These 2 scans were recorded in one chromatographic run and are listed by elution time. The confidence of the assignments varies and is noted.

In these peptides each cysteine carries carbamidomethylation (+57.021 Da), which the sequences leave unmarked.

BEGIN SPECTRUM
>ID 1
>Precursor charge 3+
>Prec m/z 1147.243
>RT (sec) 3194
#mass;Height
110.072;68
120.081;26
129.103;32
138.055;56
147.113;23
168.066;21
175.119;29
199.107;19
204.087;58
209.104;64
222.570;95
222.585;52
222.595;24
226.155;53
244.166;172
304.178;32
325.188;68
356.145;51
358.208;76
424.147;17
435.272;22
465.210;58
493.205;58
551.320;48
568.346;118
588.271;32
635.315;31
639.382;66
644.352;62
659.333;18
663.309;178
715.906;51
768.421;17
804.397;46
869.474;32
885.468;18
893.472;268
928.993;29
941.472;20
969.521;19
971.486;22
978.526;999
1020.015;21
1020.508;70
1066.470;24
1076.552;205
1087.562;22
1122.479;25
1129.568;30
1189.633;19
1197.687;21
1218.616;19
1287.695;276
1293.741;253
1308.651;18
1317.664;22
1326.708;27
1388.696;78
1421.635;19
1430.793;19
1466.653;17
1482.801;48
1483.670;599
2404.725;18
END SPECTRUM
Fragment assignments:
147.11 y1
244.17 y2
358.21 y3
568.35 y5
639.38 y6
768.42 y7
869.47 y8
1293.74 y12
1430.79 y13
715.91 y13^2
893.47 y16^2
928.99 y17^2
978.53 y18^2
129.10 y1-18
226.16 y2-18
551.32 y5-17
969.52 y18-18^2
199.11 internal PT
325.19 internal PLN
356.15 internal PEE
465.21 internal EHPT
493.21 internal PEEH
110.07 immonium H
120.08 immonium F
Leading candidate: IWHHSFYN[+0.9840]ELRVAPEEHPTLLTEAPLNPK 0.60; else IWHHSFYNELRVAPEEHPTLLTEAPLNPK selected as M+1 0.30
Measured neutral mass: 3438.707 Da

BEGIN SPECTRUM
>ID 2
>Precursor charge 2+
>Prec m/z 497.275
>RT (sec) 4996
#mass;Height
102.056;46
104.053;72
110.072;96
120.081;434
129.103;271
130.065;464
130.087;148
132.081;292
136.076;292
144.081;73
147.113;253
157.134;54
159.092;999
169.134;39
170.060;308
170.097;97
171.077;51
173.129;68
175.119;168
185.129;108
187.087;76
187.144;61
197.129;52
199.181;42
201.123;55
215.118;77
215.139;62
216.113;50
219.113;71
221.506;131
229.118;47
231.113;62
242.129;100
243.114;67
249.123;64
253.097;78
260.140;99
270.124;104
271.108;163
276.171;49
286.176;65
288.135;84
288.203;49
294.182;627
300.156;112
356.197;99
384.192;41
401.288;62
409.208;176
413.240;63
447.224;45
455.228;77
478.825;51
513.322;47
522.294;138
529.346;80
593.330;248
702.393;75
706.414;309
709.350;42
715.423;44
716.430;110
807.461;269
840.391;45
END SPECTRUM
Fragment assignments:
147.11 y1
294.18 y2
409.21 y3
522.29 y4
593.33 y5
706.41 y6
807.46 y7
288.14 b2
129.10 y1-18
130.09 y1-17
276.17 y2-18
270.12 b2-18
260.14 a2
157.13 internal LA-28
185.13 internal LA
187.14 internal TL-28
197.13 internal TL-18
201.12 internal LD-28
215.14 internal TL
229.12 internal LD
286.18 internal TLA
300.16 internal ALD
413.24 internal LALD
447.22 internal ALDF
120.08 immonium F
159.09 immonium W
Leading candidate: WTLALDFK 0.99
PTMs: none
Protein match: Parathyroid hormone/parathyroid hormone-related peptide receptor (PTH1R, Q03431)
Taxon: Homo sapiens
Measured neutral mass: 992.535 Da

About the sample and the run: organism=Homo sapiens. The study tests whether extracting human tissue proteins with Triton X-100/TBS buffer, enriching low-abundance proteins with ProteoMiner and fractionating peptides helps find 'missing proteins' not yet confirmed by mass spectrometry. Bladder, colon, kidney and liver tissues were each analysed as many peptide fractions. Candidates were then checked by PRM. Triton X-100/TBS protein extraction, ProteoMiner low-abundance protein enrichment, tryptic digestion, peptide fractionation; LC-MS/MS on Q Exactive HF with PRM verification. Sample conditions: material: kidney tissue; method: LC-MS/MS, Q Exactive HF. Digestion of the proteins employed trypsin. Fragmentation mode: HCD.